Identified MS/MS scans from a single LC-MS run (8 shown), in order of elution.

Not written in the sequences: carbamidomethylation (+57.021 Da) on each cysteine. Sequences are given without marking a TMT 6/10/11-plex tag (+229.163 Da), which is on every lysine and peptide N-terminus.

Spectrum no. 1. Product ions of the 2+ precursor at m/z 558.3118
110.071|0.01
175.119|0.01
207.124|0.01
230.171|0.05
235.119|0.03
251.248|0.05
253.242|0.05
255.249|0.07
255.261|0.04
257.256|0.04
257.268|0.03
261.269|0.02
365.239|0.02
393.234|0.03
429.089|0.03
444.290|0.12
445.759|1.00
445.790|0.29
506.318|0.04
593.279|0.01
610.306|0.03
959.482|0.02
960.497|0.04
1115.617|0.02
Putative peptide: YLPHSGGR
Confidence: 0.90
Peak annotations: 175.119 -> y1+ | 610.306 -> y6+ | 393.234 -> b1+ | 506.318 -> b2+ | 593.279 -> y6-NH3+ | 365.239 -> a1+ | 1115.617 -> precursor+ | 110.071 -> imm. H | 230.171 -> cleaved tag

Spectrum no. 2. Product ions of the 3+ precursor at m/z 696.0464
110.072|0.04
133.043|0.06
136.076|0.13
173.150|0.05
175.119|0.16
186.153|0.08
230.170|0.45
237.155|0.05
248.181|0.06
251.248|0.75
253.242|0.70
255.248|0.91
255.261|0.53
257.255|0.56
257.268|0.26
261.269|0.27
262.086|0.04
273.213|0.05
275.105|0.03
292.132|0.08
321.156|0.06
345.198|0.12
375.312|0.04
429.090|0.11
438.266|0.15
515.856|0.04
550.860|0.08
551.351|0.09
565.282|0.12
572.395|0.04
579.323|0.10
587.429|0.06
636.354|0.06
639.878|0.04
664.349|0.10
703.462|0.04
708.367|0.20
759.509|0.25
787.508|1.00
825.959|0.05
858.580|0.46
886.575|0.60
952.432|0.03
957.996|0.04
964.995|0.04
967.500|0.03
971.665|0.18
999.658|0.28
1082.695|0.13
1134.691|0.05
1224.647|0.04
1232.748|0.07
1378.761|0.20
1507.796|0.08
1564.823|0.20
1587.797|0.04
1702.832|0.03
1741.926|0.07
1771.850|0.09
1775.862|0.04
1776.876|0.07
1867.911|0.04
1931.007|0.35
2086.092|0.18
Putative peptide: DYGVLKEDEGIAYR
Confidence: 0.90
Peak annotations: 175.119 -> y1+ | 579.323 -> y5+ | 708.367 -> y6+ | 952.432 -> y8+ | 1741.926 -> y13+ | 345.198 -> b1+ | 565.282 -> b3+ | 664.349 -> b4+ | 1134.691 -> b6+ | 1378.761 -> b8+ | 1507.796 -> b9+ | 1564.823 -> b10+ | 321.156 -> y2-NH3+ | 636.354 -> a4+ | 136.076 -> imm. Y | 230.170 -> cleaved tag

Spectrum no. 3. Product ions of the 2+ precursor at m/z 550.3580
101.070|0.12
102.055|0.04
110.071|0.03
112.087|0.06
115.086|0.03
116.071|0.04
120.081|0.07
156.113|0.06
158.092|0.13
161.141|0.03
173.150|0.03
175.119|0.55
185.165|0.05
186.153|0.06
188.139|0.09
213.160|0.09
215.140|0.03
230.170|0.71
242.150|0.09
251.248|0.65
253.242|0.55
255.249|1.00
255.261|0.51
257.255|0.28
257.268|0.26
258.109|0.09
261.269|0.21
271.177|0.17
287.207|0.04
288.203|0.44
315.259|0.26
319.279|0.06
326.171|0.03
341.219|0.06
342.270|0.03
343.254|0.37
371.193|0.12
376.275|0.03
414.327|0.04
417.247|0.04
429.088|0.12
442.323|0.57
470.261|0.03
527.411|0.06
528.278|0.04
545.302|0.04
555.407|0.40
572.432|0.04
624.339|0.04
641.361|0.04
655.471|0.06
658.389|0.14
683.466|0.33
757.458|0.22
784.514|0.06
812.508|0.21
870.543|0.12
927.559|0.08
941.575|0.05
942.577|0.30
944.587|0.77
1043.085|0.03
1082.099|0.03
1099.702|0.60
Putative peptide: IVLQELR
Confidence: 0.90
Other candidates: LVLQELR (confidence 0.05)
The sequence fits with Ile and with Leu.
Peak annotations for the first candidate: 175.119 -> y1+ | 288.203 -> y2+ | 417.247 -> y3+ | 545.302 -> y4+ | 658.389 -> y5+ | 757.458 -> y6+ | 343.254 -> b1+ | 442.323 -> b2+ | 555.407 -> b3+ | 683.466 -> b4+ | 812.508 -> b5+ | 158.092 -> y1-NH3+ | 271.177 -> y2-NH3+ | 528.278 -> y4-NH3+ | 641.361 -> y5-NH3+ | 315.259 -> a1+ | 414.327 -> a2+ | 527.411 -> a3+ | 655.471 -> a4+ | 784.514 -> a5+ | 1099.702 -> precursor+ | 341.219 -> VLQ internal | 371.193 -> LQE internal | 470.261 -> VLQE internal | 101.070 -> imm. Q | 102.055 -> imm. E | 112.087 -> imm. R-NH3 | 230.170 -> cleaved tag

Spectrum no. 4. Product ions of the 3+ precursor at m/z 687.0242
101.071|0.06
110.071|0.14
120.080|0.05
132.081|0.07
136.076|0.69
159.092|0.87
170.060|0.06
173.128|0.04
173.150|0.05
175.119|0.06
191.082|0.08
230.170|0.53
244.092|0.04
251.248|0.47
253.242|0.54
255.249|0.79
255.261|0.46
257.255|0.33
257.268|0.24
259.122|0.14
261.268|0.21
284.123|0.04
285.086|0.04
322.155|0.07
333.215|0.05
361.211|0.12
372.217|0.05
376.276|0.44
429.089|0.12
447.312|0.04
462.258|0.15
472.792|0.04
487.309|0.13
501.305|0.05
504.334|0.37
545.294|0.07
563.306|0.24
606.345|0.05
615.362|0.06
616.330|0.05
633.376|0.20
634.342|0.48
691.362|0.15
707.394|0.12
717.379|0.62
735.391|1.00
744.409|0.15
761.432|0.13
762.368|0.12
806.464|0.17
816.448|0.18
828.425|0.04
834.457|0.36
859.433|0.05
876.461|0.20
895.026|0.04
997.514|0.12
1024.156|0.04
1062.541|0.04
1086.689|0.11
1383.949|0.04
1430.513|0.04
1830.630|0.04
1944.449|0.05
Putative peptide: MTTATVYWDQEQK
Confidence: 0.99
Peak annotations: 376.276 -> y1+ | 504.334 -> y2+ | 633.376 -> y3+ | 761.432 -> y4+ | 876.461 -> y5+ | 1062.541 -> y6+ | 361.211 -> b1+ | 462.258 -> b2+ | 563.306 -> b3+ | 634.342 -> b4+ | 735.391 -> b5+ | 834.457 -> b6+ | 997.514 -> b7+ | 487.309 -> y2-NH3+ | 615.362 -> y3-H2O+ | 744.409 -> y4-NH3+ | 372.217 -> y4-H2O++ | 859.433 -> y5-NH3+ | 545.294 -> b3-H2O+ | 616.330 -> b4-H2O+ | 717.379 -> b5-H2O+ | 816.448 -> b6-H2O+ | 333.215 -> a1+ | 606.345 -> a4+ | 707.394 -> a5+ | 806.464 -> a6+ | 244.092 -> DQ internal | 101.071 -> imm. Q | 136.076 -> imm. Y | 159.092 -> imm. W | 230.170 -> cleaved tag

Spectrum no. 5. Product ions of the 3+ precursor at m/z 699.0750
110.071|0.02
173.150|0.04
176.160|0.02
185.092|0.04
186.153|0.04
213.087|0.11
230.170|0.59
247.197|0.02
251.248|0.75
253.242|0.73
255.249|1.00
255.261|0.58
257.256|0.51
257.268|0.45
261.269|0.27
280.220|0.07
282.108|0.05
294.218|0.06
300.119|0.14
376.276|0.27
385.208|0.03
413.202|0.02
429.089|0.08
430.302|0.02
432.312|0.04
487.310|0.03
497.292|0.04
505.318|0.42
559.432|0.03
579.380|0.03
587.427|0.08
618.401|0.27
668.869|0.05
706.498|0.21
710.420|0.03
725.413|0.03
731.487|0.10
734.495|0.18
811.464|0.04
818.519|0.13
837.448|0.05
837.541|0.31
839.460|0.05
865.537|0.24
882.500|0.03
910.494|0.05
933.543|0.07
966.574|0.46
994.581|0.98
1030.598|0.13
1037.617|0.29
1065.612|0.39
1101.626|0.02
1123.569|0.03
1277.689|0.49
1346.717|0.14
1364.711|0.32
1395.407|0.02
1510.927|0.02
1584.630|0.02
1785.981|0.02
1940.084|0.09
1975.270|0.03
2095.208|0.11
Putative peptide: KFMEAPDSLIEK
Confidence: 0.99
Peak annotations: 376.276 -> y1+ | 505.318 -> y2+ | 618.401 -> y3+ | 731.487 -> y4+ | 818.519 -> y5+ | 933.543 -> y6+ | 1030.598 -> y7+ | 1101.626 -> y8+ | 587.427 -> b1+ | 294.218 -> b1++ | 734.495 -> b2+ | 865.537 -> b3+ | 994.581 -> b4+ | 1065.612 -> b5+ | 1277.689 -> b7+ | 487.310 -> y2-H2O+ | 1346.717 -> b8-H2O+ | 559.432 -> a1+ | 706.498 -> a2+ | 837.541 -> a3+ | 1037.617 -> a5+ | 2095.208 -> precursor+ | 185.092 -> PD-CO internal | 213.087 -> PD internal | 282.108 -> PDS-H2O internal | 300.119 -> PDS internal | 413.202 -> PDSL internal | 230.170 -> cleaved tag

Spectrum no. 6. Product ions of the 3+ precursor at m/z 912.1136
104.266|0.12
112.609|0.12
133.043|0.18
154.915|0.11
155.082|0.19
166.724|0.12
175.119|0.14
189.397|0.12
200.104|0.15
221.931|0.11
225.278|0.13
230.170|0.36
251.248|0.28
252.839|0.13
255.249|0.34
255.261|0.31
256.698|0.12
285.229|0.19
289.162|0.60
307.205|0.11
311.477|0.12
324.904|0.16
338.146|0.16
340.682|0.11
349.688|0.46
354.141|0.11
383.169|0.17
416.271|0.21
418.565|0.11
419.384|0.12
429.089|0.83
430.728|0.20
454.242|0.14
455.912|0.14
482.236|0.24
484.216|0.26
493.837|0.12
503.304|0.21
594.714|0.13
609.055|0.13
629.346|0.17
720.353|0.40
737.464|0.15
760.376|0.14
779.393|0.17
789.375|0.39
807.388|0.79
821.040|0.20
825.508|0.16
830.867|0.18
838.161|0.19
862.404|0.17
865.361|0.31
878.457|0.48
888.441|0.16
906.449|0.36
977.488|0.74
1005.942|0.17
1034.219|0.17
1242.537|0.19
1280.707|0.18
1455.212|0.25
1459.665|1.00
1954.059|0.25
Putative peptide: SVSGCSVAVQAPGGGNVLGFCPDGGR
Confidence: 0.90
Peak annotations: 175.119 -> y1+ | 289.162 -> y3+ | 865.361 -> y8+ | 1459.665 -> y15+ | 416.271 -> b2+ | 503.304 -> b3+ | 720.353 -> b5+ | 807.388 -> b6+ | 906.449 -> b7+ | 977.488 -> b8+ | 484.216 -> y5-NH3+ | 789.375 -> b6-H2O+ | 888.441 -> b7-H2O+ | 779.393 -> a6+ | 878.457 -> a7+ | 383.169 -> PGGGN internal | 482.236 -> PGGGNV internal | 133.043 -> imm. C(cam) | 230.170 -> cleaved tag

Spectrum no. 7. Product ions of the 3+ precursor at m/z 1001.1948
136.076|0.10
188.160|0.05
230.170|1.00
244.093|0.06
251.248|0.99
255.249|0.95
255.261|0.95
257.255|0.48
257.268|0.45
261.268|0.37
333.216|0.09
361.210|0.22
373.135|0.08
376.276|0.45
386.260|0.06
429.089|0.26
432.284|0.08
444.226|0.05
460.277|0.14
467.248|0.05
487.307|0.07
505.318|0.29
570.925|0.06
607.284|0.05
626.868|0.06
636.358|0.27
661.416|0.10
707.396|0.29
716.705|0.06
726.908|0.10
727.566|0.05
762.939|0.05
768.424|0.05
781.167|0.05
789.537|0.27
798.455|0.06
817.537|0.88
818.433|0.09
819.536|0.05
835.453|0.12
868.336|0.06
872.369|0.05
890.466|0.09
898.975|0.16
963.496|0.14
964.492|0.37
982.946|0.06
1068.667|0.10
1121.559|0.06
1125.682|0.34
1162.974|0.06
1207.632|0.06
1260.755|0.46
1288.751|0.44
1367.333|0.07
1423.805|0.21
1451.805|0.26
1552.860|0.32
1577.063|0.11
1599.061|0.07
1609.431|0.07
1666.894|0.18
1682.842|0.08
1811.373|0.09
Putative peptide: MVKPPGGYYTNEEIEQAMEK
Confidence: 0.99
Peak annotations: 376.276 -> y1+ | 505.318 -> y2+ | 636.358 -> y3+ | 707.396 -> y4+ | 835.453 -> y5+ | 964.492 -> y6+ | 361.210 -> b1+ | 460.277 -> b2+ | 817.537 -> b3+ | 1068.667 -> b6+ | 1125.682 -> b7+ | 1288.751 -> b8+ | 1451.805 -> b9+ | 1552.860 -> b10+ | 1666.894 -> b11+ | 487.307 -> y2-H2O+ | 818.433 -> y5-NH3+ | 768.424 -> b10-NH3++ | 333.216 -> a1+ | 432.284 -> a2+ | 789.537 -> a3+ | 1260.755 -> a8+ | 373.135 -> NEE internal | 136.076 -> imm. Y | 230.170 -> cleaved tag

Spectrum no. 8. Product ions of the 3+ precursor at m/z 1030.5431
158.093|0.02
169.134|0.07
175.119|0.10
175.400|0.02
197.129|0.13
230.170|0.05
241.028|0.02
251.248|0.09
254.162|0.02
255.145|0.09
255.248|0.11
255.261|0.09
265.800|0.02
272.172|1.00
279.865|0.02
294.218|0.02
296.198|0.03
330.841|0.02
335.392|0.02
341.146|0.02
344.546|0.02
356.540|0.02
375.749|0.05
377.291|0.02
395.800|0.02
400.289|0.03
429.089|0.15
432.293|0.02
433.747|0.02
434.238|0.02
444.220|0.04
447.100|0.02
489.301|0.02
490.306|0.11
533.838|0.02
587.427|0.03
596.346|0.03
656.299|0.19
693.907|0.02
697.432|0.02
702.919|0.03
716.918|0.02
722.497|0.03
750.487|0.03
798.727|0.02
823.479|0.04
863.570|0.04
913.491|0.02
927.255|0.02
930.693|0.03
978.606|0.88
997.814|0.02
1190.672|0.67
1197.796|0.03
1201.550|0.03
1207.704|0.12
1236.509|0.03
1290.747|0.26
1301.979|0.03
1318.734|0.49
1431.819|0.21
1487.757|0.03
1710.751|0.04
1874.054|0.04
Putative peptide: KYIDPDQLPVVYGGTLTDPDGDPR
Confidence: 0.90
Peak annotations: 175.119 -> y1+ | 272.172 -> y2+ | 444.220 -> y4+ | 656.299 -> y6+ | 587.427 -> b1+ | 294.218 -> b1++ | 750.487 -> b2+ | 375.749 -> b2++ | 863.570 -> b3+ | 432.293 -> b3++ | 978.606 -> b4+ | 1190.672 -> b6+ | 1318.734 -> b7+ | 1431.819 -> b8+ | 158.093 -> y1-NH3+ | 254.162 -> y2-H2O+ | 255.145 -> y2-NH3+ | 722.497 -> a2+ | 1290.747 -> a7+ | 169.134 -> PV-CO internal | 197.129 -> PV internal | 296.198 -> PVV internal | 341.146 -> PDQ internal | 230.170 -> cleaved tag

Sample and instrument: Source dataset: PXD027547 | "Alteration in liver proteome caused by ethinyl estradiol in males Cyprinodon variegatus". Species of origin: Cyprinodon variegatus. The sample: run type: fraction series; material: liver; sex: male; TMT mix: 5 ethinyl estradiol 100 ng/L pools and 5 solvent control (DMSO) pools; time: 7 days exposure. Protein digestion was performed with trypsin. Spectra were acquired on LTQ Orbitrap Elite.